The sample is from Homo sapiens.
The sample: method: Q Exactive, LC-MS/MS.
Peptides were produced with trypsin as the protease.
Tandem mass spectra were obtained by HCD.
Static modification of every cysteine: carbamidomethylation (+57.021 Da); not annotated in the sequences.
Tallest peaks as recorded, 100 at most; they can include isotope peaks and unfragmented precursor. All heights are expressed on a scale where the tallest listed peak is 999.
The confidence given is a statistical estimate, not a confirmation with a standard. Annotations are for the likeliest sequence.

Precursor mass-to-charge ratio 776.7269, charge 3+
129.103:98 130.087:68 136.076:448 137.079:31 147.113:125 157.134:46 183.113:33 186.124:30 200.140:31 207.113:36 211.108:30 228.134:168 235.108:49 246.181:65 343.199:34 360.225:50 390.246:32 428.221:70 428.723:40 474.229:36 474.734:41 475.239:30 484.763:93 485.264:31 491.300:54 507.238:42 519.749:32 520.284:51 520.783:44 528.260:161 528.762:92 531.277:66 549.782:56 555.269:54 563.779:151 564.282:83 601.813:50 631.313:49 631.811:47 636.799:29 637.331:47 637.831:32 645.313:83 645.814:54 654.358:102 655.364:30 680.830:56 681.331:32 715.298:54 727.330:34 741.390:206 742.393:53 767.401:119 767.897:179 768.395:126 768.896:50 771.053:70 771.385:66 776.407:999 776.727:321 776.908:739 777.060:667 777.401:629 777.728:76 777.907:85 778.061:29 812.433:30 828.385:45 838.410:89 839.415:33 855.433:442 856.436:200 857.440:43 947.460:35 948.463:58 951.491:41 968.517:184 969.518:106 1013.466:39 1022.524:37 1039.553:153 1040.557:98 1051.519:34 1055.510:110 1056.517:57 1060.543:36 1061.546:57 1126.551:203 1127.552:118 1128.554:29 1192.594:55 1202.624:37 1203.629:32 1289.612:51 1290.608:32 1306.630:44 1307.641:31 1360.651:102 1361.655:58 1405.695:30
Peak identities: 129.103 [y1-H2O+], 130.087 [y1-NH3+], 136.076 [Imm-Y], 137.079 [Imm-Y 13C], 147.113 [y1+], 200.140 [a2+], 207.113 [internal AY-CO], 211.108 [b2-NH3+], 228.134 [b2+], 235.108 [internal AY], 390.246 [y3+], 428.221 [y7++], 428.723 [y7++ 13C], 484.763 [y8++], 485.264 [y8++ 13C], 491.300 [y4+], 519.749 [b9-NH3++], 520.284 [y9++], 520.783 [y9++ 13C], 528.260 [b9++], 528.762 [b9++ 13C], 555.269 [b10-NH3++], 563.779 [b10++], 564.282 [b10++ 13C], 601.813 [y10++], 636.799 [b11-NH3++], 637.331 [y11++], 637.831 [y11++ 13C], 645.313 [b11++], 645.814 [b11++ 13C], 654.358 [y5+], 655.364 [y5+ 13C], 680.830 [b12++], 681.331 [b12++ 13C], 741.390 [y6+], 742.393 [y6+ 13C], 771.053 [precursor-NH3+++], 771.385 [precursor-NH3+++ 13C], 776.727 [precursor+++], 777.060 [precursor+++ 13C], 777.401 [precursor+++ 13C2], 812.433 [b7+], 838.410 [y7-NH3+], 839.415 [y7-NH3+ 13C], 855.433 [y7+], 856.436 [y7+ 13C], 857.440 [y7+ 13C2], 951.491 [y8-NH3+], 968.517 [y8+], 969.518 [y8+ 13C], 1022.524 [y9-NH3+], 1039.553 [y9+], 1040.557 [y9+ 13C], 1055.510 [b9+], 1056.517 [b9+ 13C], 1126.551 [b10+], 1127.552 [b10+ 13C], 1128.554 [b10+ 13C2], 1202.624 [y10+], 1203.629 [y10+ 13C], 1289.612 [b11+], 1290.608 [b11+ 13C], 1360.651 [b12+], 1361.655 [b12+ 13C]
Call: LNIARN[Deamidated]EQDAYAINSYTRSK
ID confidence: 98%
Modified residues: deamidation on N6
Cleavages seen: 12 of 19